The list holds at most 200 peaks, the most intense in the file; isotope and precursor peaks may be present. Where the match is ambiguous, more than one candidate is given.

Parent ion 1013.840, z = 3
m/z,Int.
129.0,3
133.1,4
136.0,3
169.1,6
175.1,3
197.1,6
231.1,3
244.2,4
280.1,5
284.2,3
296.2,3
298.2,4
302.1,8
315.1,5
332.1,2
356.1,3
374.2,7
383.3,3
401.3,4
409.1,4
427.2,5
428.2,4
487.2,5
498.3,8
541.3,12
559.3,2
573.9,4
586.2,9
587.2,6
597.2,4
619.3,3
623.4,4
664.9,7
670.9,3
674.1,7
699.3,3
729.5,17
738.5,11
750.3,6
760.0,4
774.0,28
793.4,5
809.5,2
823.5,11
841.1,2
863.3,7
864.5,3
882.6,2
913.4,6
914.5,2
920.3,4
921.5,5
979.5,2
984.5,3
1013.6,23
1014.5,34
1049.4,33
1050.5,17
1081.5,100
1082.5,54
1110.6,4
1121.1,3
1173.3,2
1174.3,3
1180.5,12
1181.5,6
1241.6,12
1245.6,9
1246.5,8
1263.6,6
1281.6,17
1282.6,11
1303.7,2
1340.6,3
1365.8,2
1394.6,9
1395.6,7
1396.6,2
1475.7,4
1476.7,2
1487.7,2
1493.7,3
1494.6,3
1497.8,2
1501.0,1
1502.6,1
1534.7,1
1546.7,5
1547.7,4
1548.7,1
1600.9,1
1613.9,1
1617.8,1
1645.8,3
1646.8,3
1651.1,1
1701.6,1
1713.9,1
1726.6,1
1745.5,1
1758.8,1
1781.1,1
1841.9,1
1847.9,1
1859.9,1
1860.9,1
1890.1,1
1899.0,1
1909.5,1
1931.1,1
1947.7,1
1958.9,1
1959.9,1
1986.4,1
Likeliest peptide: K[+42.0106]TAEDYLGEPVTEAVITVPAYFNDAQR, very weak
Measured neutral mass: 3038.498 Da
Annotated peaks: imm. Y at 136.0; y(1) at 175.1; a(2) at 244.2; y(5)^2 at 302.1; a(3) at 315.1; y(3) at 374.2; y(9)^2 at 541.3; a(5) at 559.3; b(10)^2 at 573.9; y(5)-17 at 586.2; b(11)^2 at 623.4; b(13)-18^2 at 729.5; b(13)^2 or y(13)-18^2 at 738.5; b(14)^2 at 774.0; b(15)^2 at 823.5; b(7) at 863.3; b(7) iso1 at 864.5; y(7) at 913.4; y(7) iso1 at 914.5; b(8) at 920.3; b(17)-18^2 at 921.5; y(8) at 984.5; b(9) at 1049.4; b(9) iso1 at 1050.5; y(9) at 1081.5; y(9) iso1 at 1082.5; y(10) at 1180.5; y(10) iso1 at 1181.5; b(11) at 1245.6; b(11) iso1 at 1246.5; y(11)-18 at 1263.6; y(11) at 1281.6; y(11) iso1 at 1282.6; y(12) at 1394.6; y(12) iso1 at 1395.6; b(13) at 1475.7; b(13) iso1 at 1476.7; y(13) at 1493.7; y(13) iso1 at 1494.6; b(14) at 1546.7; b(14) iso1 at 1547.7; b(15) at 1645.8; b(15) iso1 at 1646.8; b(17) at 1859.9; b(18) at 1958.9; b(18) iso1 at 1959.9

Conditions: Digestion of the proteins employed trypsin. Measured on Orbitrap Fusion (HCD). Fragment tolerance: 0.5 m/z.